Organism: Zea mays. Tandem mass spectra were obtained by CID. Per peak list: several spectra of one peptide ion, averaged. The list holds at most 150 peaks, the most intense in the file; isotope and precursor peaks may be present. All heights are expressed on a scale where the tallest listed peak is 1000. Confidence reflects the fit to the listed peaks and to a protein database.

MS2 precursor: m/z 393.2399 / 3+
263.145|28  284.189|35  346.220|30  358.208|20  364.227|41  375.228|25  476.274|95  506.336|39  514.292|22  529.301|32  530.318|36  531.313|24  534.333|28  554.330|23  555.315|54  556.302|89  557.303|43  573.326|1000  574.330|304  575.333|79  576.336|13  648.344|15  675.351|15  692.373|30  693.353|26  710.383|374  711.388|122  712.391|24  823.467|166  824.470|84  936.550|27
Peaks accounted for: 375.23 (y3), 476.27 (y4), 573.33 (y5), 710.38 (y6), 823.47 (y7), 936.55 (y8), 358.21 (y3-NH3), 555.32 (y5-H2O), 556.30 (y5-NH3), 692.37 (y6-H2O), 693.35 (y6-NH3), 284.19 (int(GLL)), 364.23 (int(LLH)), 557.30 (y5-NH3 M+1), 574.33 (y5 M+1), 575.33 (y5 M+2), 576.34 (y5 M+3), 711.39 (y6 M+1), 712.39 (y6 M+2), 824.47 (y7 M+1)
Proposed sequence: AGLLLHPTSLR, near certain, 99%
Modified residues: none
Elemental formula: C53H92N16O14
Bonds covered: 6 of 10